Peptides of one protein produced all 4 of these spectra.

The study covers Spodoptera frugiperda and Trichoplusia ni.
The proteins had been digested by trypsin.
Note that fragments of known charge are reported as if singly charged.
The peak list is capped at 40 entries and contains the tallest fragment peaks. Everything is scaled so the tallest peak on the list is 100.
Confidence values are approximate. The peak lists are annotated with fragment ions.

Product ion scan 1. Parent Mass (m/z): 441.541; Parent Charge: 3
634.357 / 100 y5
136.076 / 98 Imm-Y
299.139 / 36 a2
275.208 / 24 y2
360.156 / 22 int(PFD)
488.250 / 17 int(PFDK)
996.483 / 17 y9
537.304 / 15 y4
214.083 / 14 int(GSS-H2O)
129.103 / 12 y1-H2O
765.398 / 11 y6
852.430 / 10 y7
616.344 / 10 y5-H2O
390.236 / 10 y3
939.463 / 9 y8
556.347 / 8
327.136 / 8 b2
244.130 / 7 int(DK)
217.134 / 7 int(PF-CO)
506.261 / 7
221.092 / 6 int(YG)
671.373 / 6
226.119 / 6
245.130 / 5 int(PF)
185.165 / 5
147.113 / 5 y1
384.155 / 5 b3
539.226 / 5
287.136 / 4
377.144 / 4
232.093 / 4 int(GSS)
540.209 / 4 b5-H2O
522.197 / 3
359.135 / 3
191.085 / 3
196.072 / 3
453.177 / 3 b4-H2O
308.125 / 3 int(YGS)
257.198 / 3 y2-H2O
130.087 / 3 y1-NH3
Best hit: YYGSSMPFDKK
Confidence in the match: firm, 99%
Other contenders: none close

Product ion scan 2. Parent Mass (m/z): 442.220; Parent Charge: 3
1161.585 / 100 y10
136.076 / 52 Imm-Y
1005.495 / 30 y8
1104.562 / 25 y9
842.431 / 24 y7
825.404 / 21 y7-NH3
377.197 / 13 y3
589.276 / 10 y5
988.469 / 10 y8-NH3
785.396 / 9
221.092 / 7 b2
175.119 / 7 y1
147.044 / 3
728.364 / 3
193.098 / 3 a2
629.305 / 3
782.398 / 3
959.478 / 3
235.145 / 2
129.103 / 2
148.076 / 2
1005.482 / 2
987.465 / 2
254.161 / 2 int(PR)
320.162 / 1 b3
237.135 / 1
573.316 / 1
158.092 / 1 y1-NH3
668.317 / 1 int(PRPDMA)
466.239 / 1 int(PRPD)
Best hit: YGVYPRPDMAR
Confidence in the match: firm, 99%
Other contenders: none close

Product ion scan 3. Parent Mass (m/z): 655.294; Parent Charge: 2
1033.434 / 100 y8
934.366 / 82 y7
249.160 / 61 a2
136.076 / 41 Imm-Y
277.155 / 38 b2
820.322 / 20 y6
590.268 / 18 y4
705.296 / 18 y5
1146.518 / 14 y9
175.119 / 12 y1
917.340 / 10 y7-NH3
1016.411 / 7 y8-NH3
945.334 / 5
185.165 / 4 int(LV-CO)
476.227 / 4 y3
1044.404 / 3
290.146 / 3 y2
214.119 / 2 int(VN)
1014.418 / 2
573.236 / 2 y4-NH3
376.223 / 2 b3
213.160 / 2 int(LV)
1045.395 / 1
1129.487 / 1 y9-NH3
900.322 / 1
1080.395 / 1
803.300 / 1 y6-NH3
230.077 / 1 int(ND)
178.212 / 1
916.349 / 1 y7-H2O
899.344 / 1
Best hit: YLVNDDNWDR
Confidence in the match: firm, 99%
Other contenders: none close

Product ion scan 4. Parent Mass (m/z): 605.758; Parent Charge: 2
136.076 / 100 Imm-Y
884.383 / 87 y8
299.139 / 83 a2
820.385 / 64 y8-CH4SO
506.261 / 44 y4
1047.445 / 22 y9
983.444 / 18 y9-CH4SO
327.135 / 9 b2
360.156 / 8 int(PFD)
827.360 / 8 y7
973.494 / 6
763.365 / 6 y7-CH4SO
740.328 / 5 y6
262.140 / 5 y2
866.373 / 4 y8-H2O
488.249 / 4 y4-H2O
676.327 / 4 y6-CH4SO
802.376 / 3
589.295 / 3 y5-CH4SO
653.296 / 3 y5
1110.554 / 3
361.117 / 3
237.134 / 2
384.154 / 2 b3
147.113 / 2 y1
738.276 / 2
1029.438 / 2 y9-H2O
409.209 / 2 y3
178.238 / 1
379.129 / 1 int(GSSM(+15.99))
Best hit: YYGSSM(+15.99)PFDK
Confidence in the match: firm, 99%
Other contenders: none close

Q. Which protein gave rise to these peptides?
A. Lysosomal Pro-X carboxypeptidase (LOC113501510, A0A7E5WDH8, Trichoplusia ni).

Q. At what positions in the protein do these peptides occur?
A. YLVNDDNWDR (45-54), YYGSSMPFDK (97-106), YYGSSMPFDKK (97-107), YGVYPRPDMAR (370-380).

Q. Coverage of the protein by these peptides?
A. 32 of 470 residues (7%).